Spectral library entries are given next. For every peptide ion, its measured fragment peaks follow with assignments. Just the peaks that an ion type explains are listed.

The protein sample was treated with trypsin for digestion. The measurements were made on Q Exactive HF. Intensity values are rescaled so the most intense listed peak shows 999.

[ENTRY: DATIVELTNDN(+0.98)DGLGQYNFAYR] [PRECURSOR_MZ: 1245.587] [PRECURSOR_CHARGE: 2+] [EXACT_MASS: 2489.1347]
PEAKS
175.119 | 402 y1
187.071 | 254 b2
215.139 | 229 internal-TI
229.118 | 194 internal-VE
270.109 | 933 b3-H2O
288.120 | 999 b3
338.183 | 370 y2
383.192 | 979 b4-H2O
401.204 | 734 b4
409.219 | 311 y3
500.276 | 314 b5
556.287 | 423 y4
611.305 | 214 b6-H2O
629.315 | 255 b6
670.334 | 295 y5
833.398 | 257 y6
834.395 | 260 y6 isotope
1018.471 | 411 y8
1188.579 | 725 y10
1303.611 | 285 y11
1304.619 | 394 y11 isotope
1418.654 | 442 y12
1533.673 | 225 y13
1534.676 | 337 y13 isotope
1647.731 | 345 y14
1748.768 | 370 y15
1861.822 | 224 y16
1862.837 | 457 y16 isotope
1973.877 | 211 y17-NH3
1990.883 | 175 y17
Match probability: 0.98